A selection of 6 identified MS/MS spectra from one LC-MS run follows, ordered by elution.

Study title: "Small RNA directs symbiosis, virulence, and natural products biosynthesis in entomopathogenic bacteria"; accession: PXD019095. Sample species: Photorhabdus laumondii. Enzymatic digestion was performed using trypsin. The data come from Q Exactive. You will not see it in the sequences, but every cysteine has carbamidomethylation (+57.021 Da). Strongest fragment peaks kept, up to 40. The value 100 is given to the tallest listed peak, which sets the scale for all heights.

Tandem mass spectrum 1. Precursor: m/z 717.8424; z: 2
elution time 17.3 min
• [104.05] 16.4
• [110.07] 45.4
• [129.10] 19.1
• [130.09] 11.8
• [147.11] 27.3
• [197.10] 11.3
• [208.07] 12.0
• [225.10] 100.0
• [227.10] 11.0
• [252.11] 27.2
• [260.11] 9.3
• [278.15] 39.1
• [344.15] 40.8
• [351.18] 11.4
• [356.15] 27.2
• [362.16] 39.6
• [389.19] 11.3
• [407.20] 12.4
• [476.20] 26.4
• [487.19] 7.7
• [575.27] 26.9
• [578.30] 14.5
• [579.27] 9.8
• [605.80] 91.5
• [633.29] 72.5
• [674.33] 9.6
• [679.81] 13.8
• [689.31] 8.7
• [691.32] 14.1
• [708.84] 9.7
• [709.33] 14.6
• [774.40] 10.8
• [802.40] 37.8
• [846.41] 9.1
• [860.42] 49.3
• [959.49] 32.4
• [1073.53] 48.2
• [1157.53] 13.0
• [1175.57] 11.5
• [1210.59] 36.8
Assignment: SHHNVGGLPEEMK - almost certain, 99%
Fragment assignments:
225.10  b(2)
605.80  y(11)^2
633.29  y(5)
860.42  y(8)
1073.53  y(10)
110.07  imm(H)
344.15  b(3)-18
362.16  b(3)
278.15  y(2)
802.40  b(8)
1210.59  y(11)
959.49  y(9)
147.11  y(1)
356.15  int(PEE)
252.11  int(HN)
575.27  b(5)
476.20  b(4)
129.10  y(1)-18
104.05  imm(M)
709.33  precursor-17^2
1157.53  b(11)
407.20  y(3)
130.09  y(1)-17
351.18  int(HNV)
389.19  y(3)-18
197.10  a(2)
227.10  int(PE)
774.40  a(8)
579.27  b(11)^2
708.84  precursor-18^2
674.33  y(12)^2
689.31  b(7)
487.19  int(PEEM)

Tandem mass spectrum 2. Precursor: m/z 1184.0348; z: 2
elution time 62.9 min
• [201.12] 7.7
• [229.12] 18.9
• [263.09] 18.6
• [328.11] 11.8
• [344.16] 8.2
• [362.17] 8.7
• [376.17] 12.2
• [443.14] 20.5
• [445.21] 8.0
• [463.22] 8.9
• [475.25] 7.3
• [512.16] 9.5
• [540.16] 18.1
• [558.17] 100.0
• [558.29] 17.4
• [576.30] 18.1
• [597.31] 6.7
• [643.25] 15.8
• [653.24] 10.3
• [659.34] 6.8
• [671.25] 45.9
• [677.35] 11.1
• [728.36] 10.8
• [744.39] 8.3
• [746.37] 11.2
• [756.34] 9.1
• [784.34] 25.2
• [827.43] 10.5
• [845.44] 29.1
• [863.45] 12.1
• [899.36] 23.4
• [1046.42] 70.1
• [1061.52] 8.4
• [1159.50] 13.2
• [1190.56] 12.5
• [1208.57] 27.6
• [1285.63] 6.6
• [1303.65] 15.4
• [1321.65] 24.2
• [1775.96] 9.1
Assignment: TPYTITSVSEELPDDDDIIDE - highly likely, 90%
Fragment assignments:
558.17  int(PDDDD)
1046.42  y(9)
671.25  int(PDDDDI)
845.44  b(8)-18
1208.57  b(11)
1321.65  b(12)
443.14  int(PDDD)
229.12  int(DI)
263.09  y(2)
576.30  b(5)
558.29  b(5)-18
1303.65  b(12)-18
1159.50  y(10)
1190.56  b(11)-18
376.17  y(3)
863.45  b(8)
328.11  int(PDD)
746.37  b(7)-18
677.35  b(6)
463.22  b(4)
362.17  b(3)
1061.52  b(10)-18
344.16  b(3)-18
445.21  b(4)-18
201.12  int(DI-28)
475.25  int(PYTI)
659.34  b(6)-18

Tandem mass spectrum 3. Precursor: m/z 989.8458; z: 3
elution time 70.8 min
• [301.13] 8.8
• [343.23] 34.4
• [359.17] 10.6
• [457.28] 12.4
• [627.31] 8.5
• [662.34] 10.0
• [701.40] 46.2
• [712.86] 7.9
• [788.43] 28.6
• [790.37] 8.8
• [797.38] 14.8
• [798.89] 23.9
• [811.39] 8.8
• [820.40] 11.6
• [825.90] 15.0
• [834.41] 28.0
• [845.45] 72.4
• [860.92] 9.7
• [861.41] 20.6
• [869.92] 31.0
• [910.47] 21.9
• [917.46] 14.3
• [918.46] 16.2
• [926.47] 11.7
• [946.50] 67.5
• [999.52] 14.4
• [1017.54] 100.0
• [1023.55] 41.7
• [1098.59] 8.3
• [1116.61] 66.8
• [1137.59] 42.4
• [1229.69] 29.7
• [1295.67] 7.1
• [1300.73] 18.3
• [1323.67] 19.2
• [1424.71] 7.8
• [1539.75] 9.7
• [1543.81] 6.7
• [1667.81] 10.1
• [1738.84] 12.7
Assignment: VEARPEDIINWTDGAALVATGSPFNPVK - almost certain, 99%
Fragment assignments:
1017.54  y(10)
845.45  y(8)
946.50  y(9)
1116.61  y(11)
701.40  y(6)
1137.59  b(10)
1023.55  b(9)
343.23  y(3)
869.92  b(16)^2
1229.69  y(12)
788.43  y(7)
834.41  b(15)^2
798.89  b(14)^2
910.47  b(8)
861.41  b(16)-17^2
1323.67  b(11)
1300.73  y(13)
825.90  b(15)-17^2
797.38  b(7)
999.52  y(10)-18
917.46  b(17)-18^2
1738.84  b(16)
457.28  y(4)
926.47  b(17)^2
359.17  int(PFN)
1667.81  b(15)
662.34  b(11)^2
1539.75  b(13)
860.92  b(16)-18^2
790.37  b(14)-17^2
301.13  int(NW)
1098.59  y(11)-18
712.86  b(12)^2
1424.71  b(12)
1295.67  a(11)
1543.81  y(16)

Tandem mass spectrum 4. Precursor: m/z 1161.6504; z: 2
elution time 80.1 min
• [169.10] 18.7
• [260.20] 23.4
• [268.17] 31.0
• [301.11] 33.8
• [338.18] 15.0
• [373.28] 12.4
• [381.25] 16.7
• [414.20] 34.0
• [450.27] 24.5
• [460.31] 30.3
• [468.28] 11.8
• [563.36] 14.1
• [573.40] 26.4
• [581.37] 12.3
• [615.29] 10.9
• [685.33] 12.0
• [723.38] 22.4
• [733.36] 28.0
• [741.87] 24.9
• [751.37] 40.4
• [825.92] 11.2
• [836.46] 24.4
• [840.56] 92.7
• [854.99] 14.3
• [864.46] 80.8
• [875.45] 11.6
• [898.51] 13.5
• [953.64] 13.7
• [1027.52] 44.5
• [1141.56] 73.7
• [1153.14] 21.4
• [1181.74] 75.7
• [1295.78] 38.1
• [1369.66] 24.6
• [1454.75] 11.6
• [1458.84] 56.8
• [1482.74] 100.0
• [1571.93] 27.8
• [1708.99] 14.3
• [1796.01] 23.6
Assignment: GNELISHLYNPMLPAVLSLIK - almost certain, 99%
Fragment assignments:
1482.74  b(13)
840.56  y(8)
864.46  b(8)
1181.74  y(11)
1141.56  b(10)
1458.84  y(13)
1027.52  b(9)
751.37  b(7)
1295.78  y(12)
414.20  b(4)
301.11  b(3)
268.17  int(PAV)
460.31  y(4)
733.36  b(7)-18
1571.93  y(14)
573.40  y(5)
741.87  b(13)^2
1369.66  b(12)
836.46  a(8)
1796.01  y(16)
260.20  y(2)
723.38  a(7)
1153.14  precursor-17^2
169.10  int(PA)
381.25  int(LPAV)
338.18  int(ISH)
854.99  y(15)^2
1708.99  y(15)
953.64  y(9)
898.51  y(16)^2
373.28  y(3)
581.37  int(PAVLSL)
685.33  b(12)^2
468.28  int(PAVLS)
875.45  b(16)^2
1454.75  a(13)
825.92  b(15)^2

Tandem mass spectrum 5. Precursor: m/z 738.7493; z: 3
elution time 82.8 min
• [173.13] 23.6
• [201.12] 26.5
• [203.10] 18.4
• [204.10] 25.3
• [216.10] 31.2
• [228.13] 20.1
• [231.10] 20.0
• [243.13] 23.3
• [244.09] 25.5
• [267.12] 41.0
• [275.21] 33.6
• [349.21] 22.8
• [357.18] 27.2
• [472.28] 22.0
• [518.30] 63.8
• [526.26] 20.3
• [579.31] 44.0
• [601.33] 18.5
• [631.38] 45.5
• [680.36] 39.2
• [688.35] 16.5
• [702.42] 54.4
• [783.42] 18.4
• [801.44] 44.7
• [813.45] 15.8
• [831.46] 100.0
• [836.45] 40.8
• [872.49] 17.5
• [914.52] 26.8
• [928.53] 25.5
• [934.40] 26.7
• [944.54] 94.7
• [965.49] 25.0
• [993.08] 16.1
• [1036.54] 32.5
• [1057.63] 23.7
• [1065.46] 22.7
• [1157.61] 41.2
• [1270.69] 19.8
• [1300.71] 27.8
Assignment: TEKLESIINELLEAIGADKK - almost certain, 99%
Fragment assignments:
831.46  y(8)
944.54  y(9)
518.30  y(5)
702.42  y(7)
631.38  y(6)
801.44  b(7)
579.31  b(10)^2
1157.61  b(10)
275.21  y(2)
216.10  int(NE-28)
1300.71  y(12)
357.18  int(INE)
914.52  b(8)
201.12  int(SI)
928.53  y(17)^2
244.09  int(NE)
1057.63  y(10)
173.13  int(SI-28)
243.13  int(LE)
472.28  b(4)
228.13  int(IN)
231.10  b(2)
1270.69  b(11)
203.10  a(2)
783.42  b(7)-18
688.35  b(6)
813.45  y(8)-18
Likely co-fragmented peptide: TGQWQAFDMIAEGVSMITTK/3 at m/z 738.69, with y(3) 349.21, y(6) 680.36, y(8) 836.45, b(8) 934.40, y(9) 965.49, y(10) 1036.54, b(9) 1065.46

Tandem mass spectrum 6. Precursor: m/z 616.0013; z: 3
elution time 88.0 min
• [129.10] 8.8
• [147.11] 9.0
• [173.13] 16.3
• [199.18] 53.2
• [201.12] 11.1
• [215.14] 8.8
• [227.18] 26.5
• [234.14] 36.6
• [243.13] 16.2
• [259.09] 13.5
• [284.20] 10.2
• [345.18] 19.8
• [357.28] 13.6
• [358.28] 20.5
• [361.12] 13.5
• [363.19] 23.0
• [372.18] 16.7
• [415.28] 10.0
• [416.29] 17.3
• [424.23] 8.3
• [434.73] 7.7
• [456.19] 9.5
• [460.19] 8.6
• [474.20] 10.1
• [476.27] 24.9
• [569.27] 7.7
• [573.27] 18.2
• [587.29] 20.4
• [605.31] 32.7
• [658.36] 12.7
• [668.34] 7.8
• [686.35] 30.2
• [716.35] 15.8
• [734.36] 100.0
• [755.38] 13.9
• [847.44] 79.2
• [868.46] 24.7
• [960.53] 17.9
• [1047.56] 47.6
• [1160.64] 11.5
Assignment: ILGMGDVLSLIEEIESK - almost certain, 99%
Fragment assignments:
734.36  y(6)
847.44  y(7)
199.18  a(2)
1047.56  y(9)
234.14  y(2)
605.31  y(5)
686.35  b(7)
227.18  b(2)
476.27  y(4)
868.46  b(9)-18
363.19  y(3)
587.29  b(6)
345.18  y(3)-18
960.53  y(8)
372.18  int(IEE)
173.13  int(LS-28)
243.13  int(IE)
716.35  y(6)-18
259.09  int(EE)
361.12  int(GMGD)
658.36  a(7)
1160.64  y(10)
201.12  int(LS)
284.20  b(3)
147.11  y(1)
215.14  int(IE-28)
129.10  y(1)-18
424.23  y(7)^2
668.34  b(7)-18
569.27  b(6)-18